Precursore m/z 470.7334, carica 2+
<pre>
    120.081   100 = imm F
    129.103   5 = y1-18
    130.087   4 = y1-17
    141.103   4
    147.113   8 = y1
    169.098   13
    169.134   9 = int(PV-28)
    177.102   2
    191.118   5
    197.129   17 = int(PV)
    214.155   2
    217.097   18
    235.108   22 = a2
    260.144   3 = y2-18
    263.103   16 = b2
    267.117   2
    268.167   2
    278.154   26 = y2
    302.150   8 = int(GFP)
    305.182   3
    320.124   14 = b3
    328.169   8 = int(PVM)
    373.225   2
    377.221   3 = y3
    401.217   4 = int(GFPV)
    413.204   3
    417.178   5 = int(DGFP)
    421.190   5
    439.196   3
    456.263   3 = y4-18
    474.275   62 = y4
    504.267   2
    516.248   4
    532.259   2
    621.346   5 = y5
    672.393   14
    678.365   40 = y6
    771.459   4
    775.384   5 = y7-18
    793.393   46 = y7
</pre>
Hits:
1. FDGFPVMK, probability 99%
Chemical formula: C45H65N9O11S
Calculated mass: 939.4524 Da
Precursor error: -0.2 ppm
Bonds covered: 7 of 7
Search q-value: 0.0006

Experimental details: Species listed for the study: Spodoptera frugiperda and Trichoplusia ni. Experimental condition: strain: High Five; material: cells; extract: tryptic peptides, high pH reversed-phase prefractionated; method: MaxQuant Andromeda peak list, HCD FTMS. The digestion used trypsin. Fragment peaks have been charge-reduced to 1+ wherever their charge could be determined.